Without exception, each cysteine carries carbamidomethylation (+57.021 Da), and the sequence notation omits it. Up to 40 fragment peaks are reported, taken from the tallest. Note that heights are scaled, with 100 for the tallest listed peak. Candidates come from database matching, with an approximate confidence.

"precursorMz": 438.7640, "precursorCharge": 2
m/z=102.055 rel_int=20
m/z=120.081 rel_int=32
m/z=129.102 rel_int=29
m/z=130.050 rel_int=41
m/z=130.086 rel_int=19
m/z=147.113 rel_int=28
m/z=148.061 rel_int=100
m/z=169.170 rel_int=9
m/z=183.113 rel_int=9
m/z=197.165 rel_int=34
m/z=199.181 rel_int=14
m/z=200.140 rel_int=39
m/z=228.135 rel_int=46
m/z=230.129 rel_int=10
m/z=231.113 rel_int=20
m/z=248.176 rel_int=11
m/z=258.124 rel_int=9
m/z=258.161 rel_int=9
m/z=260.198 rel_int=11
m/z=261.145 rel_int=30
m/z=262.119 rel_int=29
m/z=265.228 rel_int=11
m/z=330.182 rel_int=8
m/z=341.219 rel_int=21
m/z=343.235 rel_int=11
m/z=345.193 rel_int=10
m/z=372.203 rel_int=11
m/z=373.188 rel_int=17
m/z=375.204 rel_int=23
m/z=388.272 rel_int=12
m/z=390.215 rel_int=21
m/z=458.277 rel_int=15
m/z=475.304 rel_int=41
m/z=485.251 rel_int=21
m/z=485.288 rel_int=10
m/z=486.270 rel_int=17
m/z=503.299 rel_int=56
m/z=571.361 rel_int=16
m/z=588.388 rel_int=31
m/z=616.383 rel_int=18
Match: KFNIIIE, probability 0.95
PTMs: none
Error: +2.0 ppm
Intensity explained: 68%
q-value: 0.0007
From protein: Transcriptional regulator, Fis family (HMPREF0397_0406, D5RB21)
Fragment assignments: 102.06 (imm. E), 120.08 (imm. F), 130.05 (y1-H2O), 148.06 (y1), 200.14 (internal NI-CO), 228.14 (internal NI), 248.18 (a2), 258.16 (b2-H2O), 261.15 (y2), 262.12 (internal FN), 341.22 (internal NII), 372.20 (b3-H2O), 373.19 (b3-NH3), 375.20 (internal FNI), 390.22 (b3), 475.30 (a4), 485.29 (b4-H2O), 486.27 (b4-NH3), 503.30 (b4), 588.39 (a5), 616.38 (b5)

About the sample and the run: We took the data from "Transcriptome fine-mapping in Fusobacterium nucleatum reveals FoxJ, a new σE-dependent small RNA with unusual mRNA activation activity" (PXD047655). Sample origin: Fusobacterium nucleatum subsp. nucleatum ATCC 23726. Sample conditions: strain: ATCC 23726; material: cells; genome: NZ_CP028109.1. Proteolysis was carried out with trypsin. Setup: Orbitrap Fusion, HCD.